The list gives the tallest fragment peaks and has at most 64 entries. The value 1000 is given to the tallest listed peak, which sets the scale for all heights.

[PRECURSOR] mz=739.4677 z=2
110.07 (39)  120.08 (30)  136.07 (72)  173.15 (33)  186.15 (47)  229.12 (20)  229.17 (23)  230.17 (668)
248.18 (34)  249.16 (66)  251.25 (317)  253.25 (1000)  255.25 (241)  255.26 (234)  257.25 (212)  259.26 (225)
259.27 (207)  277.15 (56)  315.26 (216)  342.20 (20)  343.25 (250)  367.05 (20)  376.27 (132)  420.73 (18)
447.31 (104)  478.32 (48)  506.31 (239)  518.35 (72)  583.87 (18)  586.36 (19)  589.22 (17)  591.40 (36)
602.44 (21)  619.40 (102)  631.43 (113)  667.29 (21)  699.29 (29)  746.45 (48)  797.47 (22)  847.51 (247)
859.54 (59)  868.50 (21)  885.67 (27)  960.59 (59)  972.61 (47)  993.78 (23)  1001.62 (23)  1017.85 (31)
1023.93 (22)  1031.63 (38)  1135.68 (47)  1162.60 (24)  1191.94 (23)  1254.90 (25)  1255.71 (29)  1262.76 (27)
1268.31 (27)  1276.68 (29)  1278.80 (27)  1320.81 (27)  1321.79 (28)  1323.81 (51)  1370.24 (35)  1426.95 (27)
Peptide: [TMT6plex]-IYILDLAAK[TMT6plex], 99%
Molecular formula: C65[13C]8H122N12[15N]2O17
Monoisotopic mass: 1476.9321 Da
Share of listed intensity explained: 42%
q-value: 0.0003
Protein match: ATP-citrate synthase (MGAL_10B008351, A0A8B6DV70)
Residues: 208-216
Species: Mytilus galloprovincialis
Stretches of unproven order: none
Annotation: 136.07 -> Imm-Y, 230.17 -> intact tag, 315.26 -> a1+, 342.20 -> internal ILD, 343.25 -> b1+, 376.27 -> y1+, 447.31 -> y2+, 478.32 -> a2+, 506.31 -> b2+, 518.35 -> y3+, 591.40 -> a3+, 619.40 -> b3+, 631.43 -> y4+, 746.45 -> y5+, 847.51 -> b5+, 859.54 -> y6+, 960.59 -> b6+, 1031.63 -> b7+, 1135.68 -> y8+

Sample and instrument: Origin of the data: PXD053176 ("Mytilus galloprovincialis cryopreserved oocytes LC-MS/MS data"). In terms of species, the sample is from Mytilus galloprovincialis. The proteins were cleaved with trypsin. Note that the instrument was LTQ Orbitrap Elite.